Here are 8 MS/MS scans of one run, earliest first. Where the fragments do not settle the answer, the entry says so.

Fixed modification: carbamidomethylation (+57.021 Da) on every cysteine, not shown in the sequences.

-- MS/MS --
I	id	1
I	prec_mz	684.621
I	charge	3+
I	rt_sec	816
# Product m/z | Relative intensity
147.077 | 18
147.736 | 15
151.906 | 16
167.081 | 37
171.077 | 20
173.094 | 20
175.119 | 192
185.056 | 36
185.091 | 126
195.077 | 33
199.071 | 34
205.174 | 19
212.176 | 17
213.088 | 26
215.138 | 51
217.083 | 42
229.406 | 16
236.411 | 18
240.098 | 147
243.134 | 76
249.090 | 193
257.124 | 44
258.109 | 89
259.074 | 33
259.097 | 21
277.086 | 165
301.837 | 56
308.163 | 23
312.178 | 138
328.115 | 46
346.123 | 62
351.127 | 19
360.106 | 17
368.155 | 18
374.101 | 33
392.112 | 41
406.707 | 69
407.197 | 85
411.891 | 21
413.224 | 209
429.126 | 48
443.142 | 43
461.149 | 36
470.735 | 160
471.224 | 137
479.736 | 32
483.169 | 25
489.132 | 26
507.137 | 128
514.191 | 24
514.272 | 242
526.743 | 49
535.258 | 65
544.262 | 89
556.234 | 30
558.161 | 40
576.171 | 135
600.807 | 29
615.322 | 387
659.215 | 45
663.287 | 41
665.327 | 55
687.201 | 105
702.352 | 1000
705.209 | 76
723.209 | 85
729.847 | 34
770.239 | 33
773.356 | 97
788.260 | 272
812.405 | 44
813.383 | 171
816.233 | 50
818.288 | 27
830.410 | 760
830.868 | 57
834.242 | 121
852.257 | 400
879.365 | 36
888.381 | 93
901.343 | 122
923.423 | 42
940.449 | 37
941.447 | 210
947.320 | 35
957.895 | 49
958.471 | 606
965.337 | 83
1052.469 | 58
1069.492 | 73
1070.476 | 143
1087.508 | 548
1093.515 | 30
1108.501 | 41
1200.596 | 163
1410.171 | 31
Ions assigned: 175.119 (y1); 312.178 (y2); 413.224 (y3); 514.272 (y4); 615.322 (y5); 308.163 (y5(2+)); 702.352 (y6); 830.410 (y7); 958.471 (y8); 479.736 (y8(2+)); 1087.508 (y9); 544.262 (y9(2+)); 1200.596 (y10); 600.807 (y10(2+)); 665.327 (y11(2+)); 729.847 (y12(2+)); 773.356 (y13(2+)); 830.868 (y14(2+)); 888.381 (y15(2+)); 277.086 (b2); 392.112 (b3); 507.137 (b4); 723.209 (b6); 852.257 (b7); 965.337 (b8); 812.405 (y7-H2O); 813.383 (y7-NH3); 406.707 (y7-H2O(2+)); 407.197 (y7-NH3(2+)); 940.449 (y8-H2O); 941.447 (y8-NH3); 470.735 (y8-H2O(2+)); 471.224 (y8-NH3(2+)); 1069.492 (y9-H2O); 1070.476 (y9-NH3); 535.258 (y9-H2O(2+)); 879.365 (y15-H2O(2+)); 213.088 (b2-CH4SO); 259.074 (b2-H2O); 328.115 (b3-CH4SO); 374.101 (b3-H2O); 443.142 (b4-CH4SO); 489.132 (b4-H2O); 576.171 (b5-H2O); 659.215 (b6-CH4SO); 705.209 (b6-H2O); 788.260 (b7-CH4SO); 834.242 (b7-H2O); 901.343 (b8-CH4SO); 947.320 (b8-H2O); 249.090 (a2); 663.287 (p-CH4SO(3+)); 199.071 (int(SE-H2O)); 215.138 (int(EI-CO)); 217.083 (int(SE)); 240.098 (int(EQ-H2O)); 243.134 (int(EI)); 257.124 (int(QQ)); 258.109 (int(EQ)); 346.123 (int(SEE)); 360.106 (int(EDD)); 461.149 (int(DSEE))
Top hit: M[Oxidation]EDDSEEIEQQSTTTHR
How sure: 99%
Monoisotopic mass: 2050.8386 Da
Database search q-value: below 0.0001
Species: Sordaria macrospora
Stretches of unproven order: M1-E2

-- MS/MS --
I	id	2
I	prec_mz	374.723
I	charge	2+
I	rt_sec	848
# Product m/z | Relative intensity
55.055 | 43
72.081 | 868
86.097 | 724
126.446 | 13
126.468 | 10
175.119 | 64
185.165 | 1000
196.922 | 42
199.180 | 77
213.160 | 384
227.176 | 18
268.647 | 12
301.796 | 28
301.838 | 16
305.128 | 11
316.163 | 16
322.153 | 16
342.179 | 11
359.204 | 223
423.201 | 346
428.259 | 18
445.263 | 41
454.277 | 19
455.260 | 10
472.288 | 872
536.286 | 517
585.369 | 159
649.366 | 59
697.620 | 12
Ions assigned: 536.286 (y5); 268.647 (y5(2+)); 213.160 (b2); 472.288 (y5-CH4SO); 185.165 (a2); 72.081 (V immonium); 86.097 (L/I immonium)
Top hit: LVGM[Oxidation]KGK
How sure: 40%

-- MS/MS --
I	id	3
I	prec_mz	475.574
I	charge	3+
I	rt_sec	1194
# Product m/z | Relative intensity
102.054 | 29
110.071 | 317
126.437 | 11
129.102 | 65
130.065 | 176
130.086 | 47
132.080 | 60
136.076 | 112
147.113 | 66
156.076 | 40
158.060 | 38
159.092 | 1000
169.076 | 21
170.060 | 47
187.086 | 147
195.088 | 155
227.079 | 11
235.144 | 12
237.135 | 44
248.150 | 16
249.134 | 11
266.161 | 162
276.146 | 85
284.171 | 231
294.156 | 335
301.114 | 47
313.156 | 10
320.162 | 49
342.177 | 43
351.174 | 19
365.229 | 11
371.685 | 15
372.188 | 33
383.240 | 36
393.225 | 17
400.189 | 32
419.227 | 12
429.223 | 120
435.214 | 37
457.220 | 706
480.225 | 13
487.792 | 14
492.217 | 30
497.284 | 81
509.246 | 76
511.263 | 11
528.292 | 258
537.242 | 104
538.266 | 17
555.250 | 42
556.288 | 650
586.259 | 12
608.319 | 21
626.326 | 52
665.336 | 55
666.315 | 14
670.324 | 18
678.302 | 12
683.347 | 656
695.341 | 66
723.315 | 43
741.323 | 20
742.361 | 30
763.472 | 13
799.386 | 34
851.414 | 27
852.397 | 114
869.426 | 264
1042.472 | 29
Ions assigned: 147.113 (y1); 284.171 (y2); 383.240 (y3); 497.284 (y4); 626.326 (y5); 683.347 (y6); 342.177 (y6(2+)); 869.426 (y7); 435.214 (y7(2+)); 195.088 (b2); 294.156 (b3); 457.220 (b4); 556.288 (b5); 742.361 (b6); 371.685 (b6(2+)); 799.386 (b7); 1042.472 (b9); 129.102 (y1-H2O); 130.086 (y1-NH3); 365.229 (y3-H2O); 608.319 (y5-H2O); 665.336 (y6-H2O); 666.315 (y6-NH3); 851.414 (y7-H2O); 852.397 (y7-NH3); 276.146 (b3-H2O); 266.161 (a3); 429.223 (a4); 528.292 (a5); 237.135 (int(VH)); 301.114 (int(GEN)); 320.162 (int(GVY)); 351.174 (int(NVH)); 419.227 (int(GVYV)); 102.054 (E immonium); 110.071 (H immonium); 136.076 (Y immonium); 159.092 (W immonium)
Top hit: HGVYVWGENVHK
How sure: 99%
Monoisotopic mass: 1423.6997 Da
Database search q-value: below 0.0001
Species: Sordaria macrospora
Stretches of unproven order: H1-G2

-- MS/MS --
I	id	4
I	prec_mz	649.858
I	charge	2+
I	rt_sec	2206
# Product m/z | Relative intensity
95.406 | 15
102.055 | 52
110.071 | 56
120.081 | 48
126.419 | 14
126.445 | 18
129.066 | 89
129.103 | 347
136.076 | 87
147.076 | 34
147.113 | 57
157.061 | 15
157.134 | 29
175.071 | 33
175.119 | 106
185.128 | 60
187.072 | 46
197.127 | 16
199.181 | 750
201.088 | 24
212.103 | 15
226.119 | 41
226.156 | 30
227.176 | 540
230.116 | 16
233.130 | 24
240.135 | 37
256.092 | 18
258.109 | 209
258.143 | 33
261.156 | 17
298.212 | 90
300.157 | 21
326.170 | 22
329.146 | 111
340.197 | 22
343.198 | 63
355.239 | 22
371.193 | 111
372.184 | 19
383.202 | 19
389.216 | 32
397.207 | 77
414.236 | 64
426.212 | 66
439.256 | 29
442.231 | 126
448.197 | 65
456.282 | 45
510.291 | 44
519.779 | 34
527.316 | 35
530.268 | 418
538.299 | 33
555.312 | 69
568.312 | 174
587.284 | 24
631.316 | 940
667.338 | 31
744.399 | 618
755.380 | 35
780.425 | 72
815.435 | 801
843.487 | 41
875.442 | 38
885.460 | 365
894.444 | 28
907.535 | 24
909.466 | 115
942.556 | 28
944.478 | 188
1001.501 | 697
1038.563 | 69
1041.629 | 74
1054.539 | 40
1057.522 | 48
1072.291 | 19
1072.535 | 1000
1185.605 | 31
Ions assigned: 175.119 (y1); 530.268 (y5); 631.316 (y6); 744.399 (y7); 815.435 (y8); 944.478 (y9); 1001.501 (y10); 1072.535 (y11); 227.176 (b2); 298.212 (b3); 555.312 (b6); 426.212 (y4-NH3); 199.181 (a2); 527.316 (a6); 129.066 (int(AG)); 157.134 (int(LA-CO)); 185.128 (int(LA)); 187.072 (int(GE)); 201.088 (int(EA)); 212.103 (int(PN)); 258.109 (int(AGE)); 329.146 (int(AGEA)); 371.193 (int(LAGE)); 102.055 (E immonium)
Top hit: LLAGEALTSPNGR
How sure: 99%
Monoisotopic mass: 1297.6990 Da
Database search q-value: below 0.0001
Species: Sordaria macrospora
Stretches of unproven order: S9-G12

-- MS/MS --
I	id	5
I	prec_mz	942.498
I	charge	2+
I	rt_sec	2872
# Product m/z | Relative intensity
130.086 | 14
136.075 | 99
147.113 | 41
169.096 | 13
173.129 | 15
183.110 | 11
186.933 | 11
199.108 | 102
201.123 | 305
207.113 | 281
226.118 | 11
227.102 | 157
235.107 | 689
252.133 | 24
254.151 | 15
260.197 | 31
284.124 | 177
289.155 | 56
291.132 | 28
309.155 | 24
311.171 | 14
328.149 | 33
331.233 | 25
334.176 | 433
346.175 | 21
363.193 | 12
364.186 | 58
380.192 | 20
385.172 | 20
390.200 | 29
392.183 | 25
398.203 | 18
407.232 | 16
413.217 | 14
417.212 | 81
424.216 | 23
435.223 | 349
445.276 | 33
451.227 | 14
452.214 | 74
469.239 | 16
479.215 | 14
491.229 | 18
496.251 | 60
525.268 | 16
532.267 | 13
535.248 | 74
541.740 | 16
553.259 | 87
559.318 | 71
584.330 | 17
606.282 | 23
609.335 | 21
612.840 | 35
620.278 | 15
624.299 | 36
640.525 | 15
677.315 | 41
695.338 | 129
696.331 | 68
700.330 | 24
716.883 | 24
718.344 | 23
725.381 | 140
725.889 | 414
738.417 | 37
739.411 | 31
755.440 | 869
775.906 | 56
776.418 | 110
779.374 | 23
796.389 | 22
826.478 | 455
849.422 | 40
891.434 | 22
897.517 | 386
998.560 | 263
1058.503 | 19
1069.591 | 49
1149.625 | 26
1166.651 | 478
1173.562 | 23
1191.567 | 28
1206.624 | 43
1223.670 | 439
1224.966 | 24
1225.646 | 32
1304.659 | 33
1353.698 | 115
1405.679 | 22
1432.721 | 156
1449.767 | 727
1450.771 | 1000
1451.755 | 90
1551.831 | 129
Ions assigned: 147.113 (y1); 260.197 (y2); 331.233 (y3); 445.276 (y4); 559.318 (y5); 755.440 (y7); 826.478 (y8); 897.517 (y9); 998.560 (y10); 1069.591 (y11); 1166.651 (y12); 1223.670 (y13); 1449.767 (y15); 725.381 (y15(2+)); 775.906 (y16(2+)); 235.107 (b2); 334.176 (b3); 435.223 (b4); 718.344 (b7); 1058.503 (b11); 130.086 (y1-NH3); 738.417 (y7-NH3); 1149.625 (y12-NH3); 417.212 (b4-H2O); 700.330 (b7-H2O); 207.113 (a2); 169.096 (int(PA)); 173.129 (int(VT-CO)); 183.110 (int(VT-H2O)); 199.108 (int(TP)); 201.123 (int(VT)); 226.118 (int(GPA)); 227.102 (int(PE)); 284.124 (int(PEG)); 311.171 (int(PVN)); 328.149 (int(TPE)); 346.175 (int(YVT-H2O)); 364.186 (int(YVT)); 385.172 (int(TPEG)); 452.214 (int(PEGPA)); 496.251 (int(PVNNA)); 553.259 (int(PEGPAT)); 609.335 (int(PVNNAL)); 136.075 (Y immonium); 1450.771 (y15 iso1)
Top hit: AYVTPEGPATAAPVNNALK
How sure: 99%
Monoisotopic mass: 1882.9789 Da
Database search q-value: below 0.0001
Species: Sordaria macrospora
Stretches of unproven order: A1-Y2, P5-E6, P13-V14

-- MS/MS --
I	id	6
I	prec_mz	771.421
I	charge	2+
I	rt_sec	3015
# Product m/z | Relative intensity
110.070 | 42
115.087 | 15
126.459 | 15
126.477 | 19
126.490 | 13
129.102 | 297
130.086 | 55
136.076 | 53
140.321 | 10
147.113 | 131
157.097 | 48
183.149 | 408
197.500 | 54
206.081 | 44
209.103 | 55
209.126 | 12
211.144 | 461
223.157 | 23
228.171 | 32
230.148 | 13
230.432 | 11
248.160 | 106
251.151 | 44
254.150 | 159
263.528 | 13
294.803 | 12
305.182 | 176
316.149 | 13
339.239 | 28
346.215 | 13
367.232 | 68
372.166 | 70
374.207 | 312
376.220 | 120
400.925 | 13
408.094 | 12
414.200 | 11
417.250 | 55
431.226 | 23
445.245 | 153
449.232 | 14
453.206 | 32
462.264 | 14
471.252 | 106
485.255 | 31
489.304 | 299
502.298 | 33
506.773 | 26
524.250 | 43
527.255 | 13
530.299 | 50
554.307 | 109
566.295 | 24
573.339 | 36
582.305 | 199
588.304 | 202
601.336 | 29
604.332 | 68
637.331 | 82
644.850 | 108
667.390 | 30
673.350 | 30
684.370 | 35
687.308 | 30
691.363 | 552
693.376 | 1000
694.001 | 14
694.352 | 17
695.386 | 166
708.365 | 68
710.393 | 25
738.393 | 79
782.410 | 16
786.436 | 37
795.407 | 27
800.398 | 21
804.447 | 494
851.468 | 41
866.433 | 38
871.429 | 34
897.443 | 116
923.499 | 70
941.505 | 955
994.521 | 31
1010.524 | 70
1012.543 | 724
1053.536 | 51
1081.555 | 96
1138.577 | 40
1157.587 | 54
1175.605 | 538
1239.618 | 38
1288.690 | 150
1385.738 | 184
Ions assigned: 147.113 (y1); 248.160 (y2); 305.182 (y3); 376.220 (y4); 489.304 (y5); 604.332 (y6); 691.363 (y7); 804.447 (y8); 941.505 (y9); 471.252 (y9(2+)); 1012.543 (y10); 506.773 (y10(2+)); 1175.605 (y11); 588.304 (y11(2+)); 1288.690 (y12); 644.850 (y12(2+)); 1385.738 (y13); 693.376 (y13(2+)); 157.097 (b2); 254.150 (b3); 367.232 (b4); 530.299 (b5); 601.336 (b6); 738.393 (b7); 1053.536 (b10); 130.086 (y1-NH3); 230.148 (y2-H2O); 673.350 (y7-H2O); 786.436 (y8-H2O); 923.499 (y9-H2O); 994.521 (y10-H2O); 1157.587 (y11-H2O); 684.370 (y13-H2O(2+)); 129.102 (a2); 339.239 (a4); 573.339 (a6); 710.393 (a7); 183.149 (int(PL-CO)); 209.103 (int(AH)); 211.144 (int(PL)); 223.157 (int(HI-CO)); 251.151 (int(HI)); 316.149 (int(ISD)); 372.166 (int(YAH)); 374.207 (int(PLY)); 445.245 (int(PLYA)); 453.206 (int(HISD)); 582.305 (int(PLYAH)); 695.386 (int(PLYAHI)); 110.070 (H immonium); 136.076 (Y immonium)
Top hit: GVPLYAHISDLAGTK
How sure: 99%
Monoisotopic mass: 1540.8249 Da
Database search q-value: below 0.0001
Species: Sordaria macrospora
Stretches of unproven order: G1-V2

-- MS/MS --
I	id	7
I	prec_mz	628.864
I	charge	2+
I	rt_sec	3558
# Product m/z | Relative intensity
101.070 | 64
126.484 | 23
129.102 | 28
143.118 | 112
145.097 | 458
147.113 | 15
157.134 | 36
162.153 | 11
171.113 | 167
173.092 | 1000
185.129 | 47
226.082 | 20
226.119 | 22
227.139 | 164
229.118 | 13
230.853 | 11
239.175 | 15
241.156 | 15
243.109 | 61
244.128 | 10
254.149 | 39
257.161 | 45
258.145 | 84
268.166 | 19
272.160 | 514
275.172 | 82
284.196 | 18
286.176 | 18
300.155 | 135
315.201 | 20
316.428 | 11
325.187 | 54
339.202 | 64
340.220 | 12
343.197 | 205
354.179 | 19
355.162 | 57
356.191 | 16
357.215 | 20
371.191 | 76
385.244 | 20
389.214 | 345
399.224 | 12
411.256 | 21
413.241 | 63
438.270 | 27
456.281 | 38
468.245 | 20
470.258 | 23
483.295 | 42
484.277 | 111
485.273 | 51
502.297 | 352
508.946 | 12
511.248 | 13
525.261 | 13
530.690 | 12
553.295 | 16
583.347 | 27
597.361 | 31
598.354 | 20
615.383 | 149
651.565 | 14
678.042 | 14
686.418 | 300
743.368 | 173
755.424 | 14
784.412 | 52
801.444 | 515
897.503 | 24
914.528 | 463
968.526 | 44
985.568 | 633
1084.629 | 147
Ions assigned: 147.113 (y1); 275.172 (y2); 389.214 (y3); 502.297 (y4); 615.383 (y5); 686.418 (y6); 801.444 (y7); 914.528 (y8); 985.568 (y9); 1084.629 (y10); 173.092 (b2); 272.160 (b3); 343.197 (b4); 456.281 (b5); 755.424 (b8); 129.102 (y1-H2O); 257.161 (y2-H2O); 258.145 (y2-NH3); 485.273 (y4-NH3); 598.354 (y5-NH3); 784.412 (y7-NH3); 897.503 (y8-NH3); 484.277 (y9-H2O(2+)); 254.149 (b3-H2O); 325.187 (b4-H2O); 438.270 (b5-H2O); 553.295 (b6-H2O); 145.097 (a2); 315.201 (a4); 143.118 (int(AV-CO)); 157.134 (int(AL-CO)); 171.113 (int(AV)); 185.129 (int(AL)); 229.118 (int(LD)); 243.109 (int(NQ)); 284.196 (int(VAL)); 300.155 (int(ALD)); 356.191 (int(LNQ)); 371.191 (int(ALDA)); 399.224 (int(VALD)); 413.241 (int(LDAI)); 101.070 (Q immonium)
Top hit: TAVALDAILNQK
How sure: 99%
Monoisotopic mass: 1255.7136 Da
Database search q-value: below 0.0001
Species: Sordaria macrospora
Stretches of unproven order: T1-A2

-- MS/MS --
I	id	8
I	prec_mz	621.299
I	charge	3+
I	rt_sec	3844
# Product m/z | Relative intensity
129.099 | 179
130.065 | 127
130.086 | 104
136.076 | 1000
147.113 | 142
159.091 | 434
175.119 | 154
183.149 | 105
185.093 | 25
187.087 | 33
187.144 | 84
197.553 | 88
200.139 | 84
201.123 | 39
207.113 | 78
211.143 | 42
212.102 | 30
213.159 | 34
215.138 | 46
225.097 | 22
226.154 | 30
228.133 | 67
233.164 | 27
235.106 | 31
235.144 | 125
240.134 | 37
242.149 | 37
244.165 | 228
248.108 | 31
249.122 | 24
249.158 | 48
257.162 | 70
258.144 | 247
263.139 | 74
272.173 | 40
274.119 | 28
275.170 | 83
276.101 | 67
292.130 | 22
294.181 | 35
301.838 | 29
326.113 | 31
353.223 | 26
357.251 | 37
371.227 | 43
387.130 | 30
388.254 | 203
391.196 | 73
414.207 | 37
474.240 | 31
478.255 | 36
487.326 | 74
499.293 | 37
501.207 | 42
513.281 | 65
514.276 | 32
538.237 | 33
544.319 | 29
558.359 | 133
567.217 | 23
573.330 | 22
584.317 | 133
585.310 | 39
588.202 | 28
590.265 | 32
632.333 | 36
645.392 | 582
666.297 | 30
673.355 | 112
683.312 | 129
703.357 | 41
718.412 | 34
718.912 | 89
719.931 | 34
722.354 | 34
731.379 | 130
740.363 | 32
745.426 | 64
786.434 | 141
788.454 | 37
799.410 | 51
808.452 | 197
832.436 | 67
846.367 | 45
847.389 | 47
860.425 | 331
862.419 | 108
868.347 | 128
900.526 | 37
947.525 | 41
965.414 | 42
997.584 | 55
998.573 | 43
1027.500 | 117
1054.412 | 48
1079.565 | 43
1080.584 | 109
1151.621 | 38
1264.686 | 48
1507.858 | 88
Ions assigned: 147.113 (y1); 275.170 (y2); 388.254 (y3); 487.326 (y4); 244.165 (y4(2+)); 558.359 (y5); 645.392 (y6); 808.452 (y7); 263.139 (b2); 391.196 (b3); 538.237 (b4); 666.297 (b5); 868.347 (b7); 130.086 (y1-NH3); 257.162 (y2-H2O); 258.144 (y2-NH3); 371.227 (y3-NH3); 235.144 (a2); 213.159 (int(VL)); 242.149 (int(LQ)); 248.108 (int(QM[Oxidation]-CO)); 276.101 (int(QM[Oxidation])); 292.130 (int(YQ)); 136.076 (Y immonium); 159.091 (W immonium)
Top hit: VYQM[Oxidation]QSDWYSAVLQK
How sure: 99%
Monoisotopic mass: 1860.8716 Da
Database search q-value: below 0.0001
Species: Sordaria macrospora
Stretches of unproven order: V1-Y2, S6-D7
Probable co-eluting peptide: RINEAFEIATSGRPGPVLVDLPK/4 at m/z 620.60, with 357.251 (y3); 584.317 (b5); 731.379 (b6); 860.425 (b7)

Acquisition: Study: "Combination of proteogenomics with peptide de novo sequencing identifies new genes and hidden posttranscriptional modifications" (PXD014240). Source organism: Sordaria macrospora. Proteogenomics study refining the genome annotation of the model fungus Sordaria macrospora by combining database searches, six-frame translation and de novo peptide sequencing. Wild-type mycelium was grown in different media (BMM, CM, SWG) and for different times (2 to 7 days) to cover developmental and physiological states, including detection of A-to-I RNA editing events. Digested with trypsin.